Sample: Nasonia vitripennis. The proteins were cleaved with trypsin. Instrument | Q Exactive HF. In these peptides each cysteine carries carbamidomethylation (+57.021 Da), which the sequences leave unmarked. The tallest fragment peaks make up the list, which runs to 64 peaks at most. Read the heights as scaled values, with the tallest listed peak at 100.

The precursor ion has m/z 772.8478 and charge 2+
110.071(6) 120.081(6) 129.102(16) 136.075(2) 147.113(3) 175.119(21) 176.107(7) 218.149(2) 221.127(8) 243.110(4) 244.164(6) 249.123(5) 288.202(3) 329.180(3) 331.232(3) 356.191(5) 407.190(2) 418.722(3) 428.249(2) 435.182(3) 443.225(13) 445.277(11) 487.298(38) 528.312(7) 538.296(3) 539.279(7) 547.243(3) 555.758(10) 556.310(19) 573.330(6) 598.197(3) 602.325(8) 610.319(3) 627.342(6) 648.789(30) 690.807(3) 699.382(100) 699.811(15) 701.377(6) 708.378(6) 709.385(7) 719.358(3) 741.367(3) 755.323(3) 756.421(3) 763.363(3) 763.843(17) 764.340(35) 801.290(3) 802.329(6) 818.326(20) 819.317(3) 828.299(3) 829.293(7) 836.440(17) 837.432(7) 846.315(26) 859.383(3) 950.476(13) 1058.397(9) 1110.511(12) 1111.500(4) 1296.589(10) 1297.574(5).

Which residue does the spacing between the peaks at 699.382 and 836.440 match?
Taking the difference yields 137.058, in agreement with histidine (H), residue mass 137.059.

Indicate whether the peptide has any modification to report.
No.

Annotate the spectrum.
y6 at 699.38 | y4 at 487.30 | precursor-NH3²⁺ at 764.34 | y11²⁺ at 648.79 | b7 at 846.32 | y1 at 175.12 | a7 at 818.33 | y7 at 836.44 | precursor-H2O²⁺ at 763.84 | y8 at 950.48 | y9 at 1110.51 | y9²⁺ at 555.76 | y11 at 1296.59 | b9 at 1058.40 | a2 at 221.13 | y5 at 602.33 | b7-NH3 at 829.29 | imm. F at 120.08 | imm. H at 110.07 | b2 at 249.12 | y9-NH3²⁺ at 547.24 | b4 at 435.18 | b7-H2O at 828.30 | y2 at 288.20 | y7²⁺ at 418.72 | y12-NH3²⁺ at 690.81 | a4 at 407.19

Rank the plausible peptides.
FTGECNHPDAQIR, 99%

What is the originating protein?
Uncharacterized protein (A0A7M7G1H8), residues 159 to 171.

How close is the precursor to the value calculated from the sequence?
The deviation from the calculated m/z of 772.8492 is -1.8 ppm.

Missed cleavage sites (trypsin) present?
No missed cleavages.

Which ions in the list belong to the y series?
y1, y2, y4, y5, y6, y7, y8, y9 and y11.